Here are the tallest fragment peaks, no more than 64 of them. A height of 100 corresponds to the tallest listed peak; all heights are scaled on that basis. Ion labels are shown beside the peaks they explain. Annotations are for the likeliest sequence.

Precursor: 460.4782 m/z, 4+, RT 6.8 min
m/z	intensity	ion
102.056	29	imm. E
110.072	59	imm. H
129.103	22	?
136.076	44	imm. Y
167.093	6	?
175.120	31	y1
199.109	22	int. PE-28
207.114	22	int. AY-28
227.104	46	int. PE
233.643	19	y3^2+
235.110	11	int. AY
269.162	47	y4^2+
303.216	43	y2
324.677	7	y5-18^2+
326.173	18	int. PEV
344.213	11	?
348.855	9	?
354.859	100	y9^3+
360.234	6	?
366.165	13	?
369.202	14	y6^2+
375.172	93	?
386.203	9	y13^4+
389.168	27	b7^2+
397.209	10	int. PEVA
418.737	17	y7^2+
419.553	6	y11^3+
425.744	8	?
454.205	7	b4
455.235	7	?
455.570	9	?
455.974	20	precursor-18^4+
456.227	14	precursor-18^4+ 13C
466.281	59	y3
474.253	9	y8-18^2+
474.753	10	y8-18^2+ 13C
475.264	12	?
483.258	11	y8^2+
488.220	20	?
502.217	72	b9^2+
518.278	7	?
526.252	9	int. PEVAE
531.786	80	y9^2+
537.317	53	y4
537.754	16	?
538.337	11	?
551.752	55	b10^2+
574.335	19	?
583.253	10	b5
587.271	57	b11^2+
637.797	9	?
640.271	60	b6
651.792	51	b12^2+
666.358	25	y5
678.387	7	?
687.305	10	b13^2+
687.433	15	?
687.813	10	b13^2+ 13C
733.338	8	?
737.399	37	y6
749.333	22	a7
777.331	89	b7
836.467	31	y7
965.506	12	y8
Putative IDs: {"(-17.03)-QADREGHPEVAEAYKR": "99%"}
Modified residues: cyclisation to pyroglutamate on the N-terminus; Chemical formula: C78H119N25O27; Precursor error: +7.0 ppm; Matched intensity: 82%; Backbone bonds with an ion: 13 of 15; Protein: Ferritin- like diiron domain protein (DEACI_0288, A0A8S0WDX7); Residues whose order the peaks leave open: Q1-D3

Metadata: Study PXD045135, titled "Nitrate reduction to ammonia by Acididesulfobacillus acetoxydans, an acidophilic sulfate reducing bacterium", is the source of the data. Species sampled: Acididesulfobacillus acetoxydans. Sample conditions: strain: DSM 29876; material: cells; medium: anoxic basal medium with glycerol and yeast extract; time: mid-exponential phase; treatment: nitrate as electron acceptor (20 mM nitrate). The proteins had been digested by trypsin. MS2 spectra: HCD, acquired on Orbitrap Exploris 480.